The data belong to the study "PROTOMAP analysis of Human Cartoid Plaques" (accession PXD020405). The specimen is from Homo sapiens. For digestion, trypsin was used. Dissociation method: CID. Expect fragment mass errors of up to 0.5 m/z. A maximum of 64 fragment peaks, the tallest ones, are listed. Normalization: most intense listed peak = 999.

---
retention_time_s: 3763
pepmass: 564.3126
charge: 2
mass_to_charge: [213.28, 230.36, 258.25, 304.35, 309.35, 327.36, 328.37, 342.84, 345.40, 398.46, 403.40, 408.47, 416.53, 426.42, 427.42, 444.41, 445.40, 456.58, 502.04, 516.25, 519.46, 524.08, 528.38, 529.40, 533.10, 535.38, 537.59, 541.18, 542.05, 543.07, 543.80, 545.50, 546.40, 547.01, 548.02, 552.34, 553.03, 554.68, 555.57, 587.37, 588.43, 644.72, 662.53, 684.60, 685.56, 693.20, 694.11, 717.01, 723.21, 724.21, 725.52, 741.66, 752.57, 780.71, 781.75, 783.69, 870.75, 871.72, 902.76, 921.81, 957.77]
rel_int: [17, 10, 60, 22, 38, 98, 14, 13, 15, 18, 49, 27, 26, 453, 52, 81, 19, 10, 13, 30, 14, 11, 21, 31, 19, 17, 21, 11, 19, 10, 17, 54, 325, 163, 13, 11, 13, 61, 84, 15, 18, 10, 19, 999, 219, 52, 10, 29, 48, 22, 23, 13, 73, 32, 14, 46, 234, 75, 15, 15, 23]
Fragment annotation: 403.40 = y(3) +NNR; 684.60 = y(6) +PAI; 783.69 = y(7) +V; 870.75 = y(8) +S; 957.77 = y(9) +S; 258.25 = b(2) +[Carbamidomethyl]-IS; 444.41 = b(4) +SV; 725.52 = b(7) +PAI; 327.36 = b(3)-H2O; 426.42 = b(4)-H2O; 416.53 = a(4); 555.57 = p-H2O++; 427.42 = b(4)-H2O iso1; 445.40 = b(4) iso1; 685.56 = y(6) iso1; 871.72 = y(8) iso1
Match: [Carbamidomethyl]-ISSVPAINNR
Reliability: 0.85
Other possibilities: something else (confidence 0.15)
Elemental formula: C47H82N16O16; Calculated mass: 1126.6095 Da; Matched intensity: 64%; Bond coverage: 5 of 9; Order not fixed by the main ion series: P5-I7, N8-R10